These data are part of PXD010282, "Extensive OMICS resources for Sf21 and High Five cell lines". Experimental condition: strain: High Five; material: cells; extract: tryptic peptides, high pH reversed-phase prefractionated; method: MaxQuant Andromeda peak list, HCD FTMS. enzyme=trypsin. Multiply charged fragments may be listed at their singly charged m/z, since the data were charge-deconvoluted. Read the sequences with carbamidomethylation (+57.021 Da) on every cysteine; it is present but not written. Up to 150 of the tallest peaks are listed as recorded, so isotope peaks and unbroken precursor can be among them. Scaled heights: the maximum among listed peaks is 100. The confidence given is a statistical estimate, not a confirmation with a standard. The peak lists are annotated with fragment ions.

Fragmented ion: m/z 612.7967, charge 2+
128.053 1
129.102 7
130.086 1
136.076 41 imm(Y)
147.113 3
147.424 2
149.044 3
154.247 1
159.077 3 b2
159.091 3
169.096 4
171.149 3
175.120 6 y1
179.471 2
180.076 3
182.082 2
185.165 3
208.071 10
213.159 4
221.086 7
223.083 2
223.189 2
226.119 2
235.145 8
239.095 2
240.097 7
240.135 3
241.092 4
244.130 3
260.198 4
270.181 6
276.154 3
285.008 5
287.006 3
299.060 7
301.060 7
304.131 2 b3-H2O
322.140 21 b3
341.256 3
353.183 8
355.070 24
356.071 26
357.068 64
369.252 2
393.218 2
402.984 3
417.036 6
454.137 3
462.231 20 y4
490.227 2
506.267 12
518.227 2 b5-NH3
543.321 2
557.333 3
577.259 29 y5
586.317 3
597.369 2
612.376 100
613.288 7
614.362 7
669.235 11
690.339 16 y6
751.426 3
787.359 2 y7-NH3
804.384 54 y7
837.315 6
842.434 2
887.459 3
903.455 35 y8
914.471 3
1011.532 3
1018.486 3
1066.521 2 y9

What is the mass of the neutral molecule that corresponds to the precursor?
Computed: 1223.579 Da. Method: (m/z − 1.00728) × 2.

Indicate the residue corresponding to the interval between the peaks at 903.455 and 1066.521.
The gap equals 163.066 and corresponds to tyrosine (Y), which has a residue mass of 163.063.

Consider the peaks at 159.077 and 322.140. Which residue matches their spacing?
The two peaks differ by 163.063; this matches tyrosine (Y), residue mass 163.063.

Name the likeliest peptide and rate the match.
TGYVNIDGTER
Conf.: 0.99